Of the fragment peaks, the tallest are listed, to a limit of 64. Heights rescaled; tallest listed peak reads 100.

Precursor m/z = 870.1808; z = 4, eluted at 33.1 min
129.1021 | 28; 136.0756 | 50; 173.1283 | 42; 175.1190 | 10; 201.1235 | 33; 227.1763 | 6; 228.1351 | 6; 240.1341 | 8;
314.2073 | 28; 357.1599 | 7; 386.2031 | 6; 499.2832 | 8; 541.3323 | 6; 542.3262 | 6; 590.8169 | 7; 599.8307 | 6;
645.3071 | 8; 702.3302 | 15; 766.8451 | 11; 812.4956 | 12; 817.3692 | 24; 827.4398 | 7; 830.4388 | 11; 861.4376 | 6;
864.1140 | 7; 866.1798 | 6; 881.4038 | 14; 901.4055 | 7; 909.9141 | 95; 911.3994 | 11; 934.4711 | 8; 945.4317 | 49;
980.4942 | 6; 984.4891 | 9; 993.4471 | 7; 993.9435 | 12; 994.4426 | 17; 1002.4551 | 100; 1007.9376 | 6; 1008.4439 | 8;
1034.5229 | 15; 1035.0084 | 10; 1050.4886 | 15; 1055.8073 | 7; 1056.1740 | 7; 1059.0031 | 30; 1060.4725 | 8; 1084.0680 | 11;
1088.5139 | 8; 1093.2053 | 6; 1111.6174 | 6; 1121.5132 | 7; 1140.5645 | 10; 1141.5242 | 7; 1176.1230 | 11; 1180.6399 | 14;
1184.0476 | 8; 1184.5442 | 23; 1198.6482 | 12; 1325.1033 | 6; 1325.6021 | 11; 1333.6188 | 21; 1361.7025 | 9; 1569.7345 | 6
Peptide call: SIIIDAKAPMASYLNAGQTENPEERSQWMAR (0.99)
Molecular formula: C149H237N43O49S2; Theoretical neutral mass: 3476.6817 Da; Precursor error: +3.6 ppm; Matched intensity: 76%; Backbone bonds with an ion: 18 of 30; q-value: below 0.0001; Neutral mass: 3476.694 Da; Order not fixed by the main ion series: S1-I2, I4-D5, A6-A8, P9-A11, P22-E24, R25-W28, M29-A30
Labelled peaks: y17^2 = 1002.4551, y15^2 = 909.9141, imm Y = 136.0756, y16^2 = 945.4317, a2 = 173.1283, b2 = 201.1235, y18^2 = 1059.0031, b3 = 314.2073, y13^2 = 817.3692, y23^2 = 1333.6188, y17-NH3^2+i = 994.4426, y11^2 = 702.3302, b28^3 = 1034.5229, y18-NH3^2 = 1050.4886, y14^2 = 881.4038, b12-H2O = 1180.6399, y17-NH3^2 = 993.9435, b12 = 1198.6482, b8 = 812.4956, y12^2 = 766.8451, y23-NH3^2+i = 1325.6021, b16^2 = 830.4388, y1 = 175.1190, b13 = 1361.7025, y7 = 934.4711, y10^2 = 645.3071, y20^2 = 1184.0476, b12-H2O^2 = 590.8169, y15-NH3^2 = 901.4055, y17-H2O^2 = 993.4471, y29^3 = 1093.2053, internal-DAKA = 386.2031, b12^2 = 599.8307, internal-II = 227.1763, b11 = 1111.6174, y23-NH3^2 = 1325.1033, b5 = 542.3262, internal-LN = 228.1351

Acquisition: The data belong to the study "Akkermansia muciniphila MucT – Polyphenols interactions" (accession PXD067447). This sample is of Akkermansia muciniphila ATCC BAA-835 origin. Recorded for this sample: strain: MucT (ATCC BAA-835); material: cells; medium: basal medium; treatment: vehicle control; time: 12 h. Proteolysis: trypsin. Instrument used: Orbitrap Exploris 480. Fragmentation used: HCD.